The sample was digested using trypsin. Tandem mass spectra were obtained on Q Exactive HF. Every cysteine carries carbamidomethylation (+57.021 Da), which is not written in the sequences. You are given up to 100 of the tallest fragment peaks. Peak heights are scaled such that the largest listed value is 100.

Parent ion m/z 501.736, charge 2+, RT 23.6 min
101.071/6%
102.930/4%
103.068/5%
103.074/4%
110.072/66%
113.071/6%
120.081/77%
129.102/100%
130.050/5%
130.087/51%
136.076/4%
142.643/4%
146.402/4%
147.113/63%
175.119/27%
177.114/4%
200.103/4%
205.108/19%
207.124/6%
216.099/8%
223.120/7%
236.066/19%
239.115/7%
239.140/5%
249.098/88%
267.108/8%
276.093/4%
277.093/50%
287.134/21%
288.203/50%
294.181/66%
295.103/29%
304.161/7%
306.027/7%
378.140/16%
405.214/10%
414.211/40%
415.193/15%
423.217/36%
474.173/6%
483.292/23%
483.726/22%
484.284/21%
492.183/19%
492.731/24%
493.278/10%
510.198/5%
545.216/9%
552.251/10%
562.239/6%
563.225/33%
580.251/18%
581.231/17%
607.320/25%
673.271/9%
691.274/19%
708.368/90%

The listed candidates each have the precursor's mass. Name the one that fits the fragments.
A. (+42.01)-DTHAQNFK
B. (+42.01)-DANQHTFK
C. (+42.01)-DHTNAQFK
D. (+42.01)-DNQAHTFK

Answer: C ((+42.01)-DHTNAQFK). b and y ion matches: 5 for A, 3 for B, 10 for C and 3 for D.

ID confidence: 0.90
Explained peaks:
101.071 Imm-Q
110.072 Imm-H
120.081 Imm-F
129.102 y1-H2O
130.050 a1
130.087 y1-NH3
147.113 y1
200.103 internal AQ
216.099 internal TN
239.115 internal HT
267.108 a2
277.093 b2-H2O
287.134 internal TNA
294.181 y2
295.103 b2
304.161 y5^2+
378.140 b3-H2O
405.214 y3-NH3
414.211 y7-H2O^2+
415.193 internal TNAQ
423.217 y7^2+
492.183 b4-H2O
492.731 prec-H2O^2+
493.278 y4
510.198 b4
563.225 b5-H2O
581.231 b5
607.320 y5
691.274 b6-H2O
708.368 y6